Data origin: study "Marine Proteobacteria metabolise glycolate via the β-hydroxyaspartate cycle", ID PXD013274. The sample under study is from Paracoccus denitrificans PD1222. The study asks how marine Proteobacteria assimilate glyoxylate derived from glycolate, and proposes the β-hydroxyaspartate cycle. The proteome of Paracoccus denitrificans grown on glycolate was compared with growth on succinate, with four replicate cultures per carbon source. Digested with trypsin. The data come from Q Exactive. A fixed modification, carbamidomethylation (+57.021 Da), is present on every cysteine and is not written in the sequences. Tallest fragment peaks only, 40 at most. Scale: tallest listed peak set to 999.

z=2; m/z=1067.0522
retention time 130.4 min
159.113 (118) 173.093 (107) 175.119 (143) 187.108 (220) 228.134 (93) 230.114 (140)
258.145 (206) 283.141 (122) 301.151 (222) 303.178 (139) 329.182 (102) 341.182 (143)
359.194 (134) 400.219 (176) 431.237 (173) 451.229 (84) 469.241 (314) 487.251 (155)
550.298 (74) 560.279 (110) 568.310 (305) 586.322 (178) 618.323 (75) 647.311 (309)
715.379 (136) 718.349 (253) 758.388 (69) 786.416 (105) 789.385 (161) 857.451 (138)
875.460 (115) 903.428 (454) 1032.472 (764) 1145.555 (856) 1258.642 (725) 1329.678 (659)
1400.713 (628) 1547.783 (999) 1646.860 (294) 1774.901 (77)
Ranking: {"SVATQVFAALLENAASEQGAR": "99%"}
Modified residues: none | Bond coverage: 18 of 20 | Source protein: ATP synthase gamma chain (atpG, A1B8N9) | Location: 226-246 | Organism: Paracoccus denitrificans | Measured neutral mass: 2132.090 Da | Order not fixed by the main ion series: S1-V2, G19-A20
What each peak is:
a2: 159.113
int AT: 173.093
y1: 175.119
b2: 187.108
int QV: 228.134
int TQ: 230.114
b3: 258.145
int ATQ-18: 283.141
int ATQ: 301.151
y3: 303.178
int TQV: 329.182
b4-18: 341.182
b4: 359.194
int VATQ: 400.219
y4: 431.237
b5-18: 469.241
b5: 487.251
y5: 560.279
b6-18: 568.310
b6: 586.322
y6: 647.311
b7-18: 715.379
y7: 718.349
b8-18: 786.416
y8: 789.385
b9-18: 857.451
b9: 875.460
y9: 903.428
y10: 1032.472
y11: 1145.555
y12: 1258.642
y13: 1329.678
y14: 1400.713
y15: 1547.783
y16: 1646.860
y17: 1774.901